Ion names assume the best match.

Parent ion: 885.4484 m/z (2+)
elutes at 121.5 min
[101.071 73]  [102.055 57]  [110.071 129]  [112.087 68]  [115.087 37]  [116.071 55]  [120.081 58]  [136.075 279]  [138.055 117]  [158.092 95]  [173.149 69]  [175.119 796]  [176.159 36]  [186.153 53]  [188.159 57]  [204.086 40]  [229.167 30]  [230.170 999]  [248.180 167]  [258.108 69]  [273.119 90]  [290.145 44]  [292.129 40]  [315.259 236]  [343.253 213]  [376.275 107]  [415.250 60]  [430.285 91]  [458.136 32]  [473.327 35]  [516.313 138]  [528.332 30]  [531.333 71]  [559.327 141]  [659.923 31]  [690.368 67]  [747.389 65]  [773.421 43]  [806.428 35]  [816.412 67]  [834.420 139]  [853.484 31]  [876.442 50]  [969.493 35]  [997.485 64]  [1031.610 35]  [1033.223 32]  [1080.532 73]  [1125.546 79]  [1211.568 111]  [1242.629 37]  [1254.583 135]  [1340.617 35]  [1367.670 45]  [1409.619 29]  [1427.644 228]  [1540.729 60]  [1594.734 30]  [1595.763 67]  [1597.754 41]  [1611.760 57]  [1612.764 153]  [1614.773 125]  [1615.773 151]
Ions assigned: {"175.12": "y1 +R", "290.15": "y2 +D", "516.31": "y4 +LL", "773.42": "y6 +QE", "1080.53": "y9 +GSY", "1211.57": "y10 +M", "1340.62": "y11 +E", "1427.64": "y12 +S", "343.25": "b1 +[+229.1629]-I", "430.29": "b2 +S", "559.33": "b3 +E", "690.37": "b4 +M", "747.39": "b5 +G", "834.42": "b6 +S", "997.49": "b7 +Y", "1125.55": "b8 +Q", "1254.58": "b9 +E", "1367.67": "b10 +L", "158.09": "y1-NH3", "273.12": "y2-NH3", "816.41": "b6-H2O", "315.26": "a1", "531.33": "a3", "806.43": "a6", "969.49": "a7", "876.44": "p-H2O 2+", "258.11": "int(QE)", "292.13": "int(YQ)", "101.07": "imm(Q)", "102.06": "imm(E)", "112.09": "imm(R-NH3)", "136.08": "imm(Y)", "230.17": "whole tag"}
Sequence: [+229.1629]-ISEMGSYQELLDR
ID confidence: near certain, 99%
Modified residues: a TMT 6/10/11-plex tag on the N-terminus | Formula: C73[13C]4H125N18[15N]O26S | Precursor error: -2.6 ppm | Matched intensity: 71% | Bonds covered: 12 of 12 | Protein match: Multidrug resistance-associated protein 1 (Abcc1, O35379) | Precursor neutral mass: 1768.882 Da | Stretches of unproven order: none

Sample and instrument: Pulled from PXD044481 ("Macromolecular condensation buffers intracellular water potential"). The material is from Mus musculus. Experimental condition: material: primary lung fibroblasts; tmt channels: control, hypoosmotic, hyperosmotic, low temperature, high temperature (duplicates) mixed in one run. Digestion enzyme: trypsin. Which instrument and fragmentation? Q Exactive and HCD.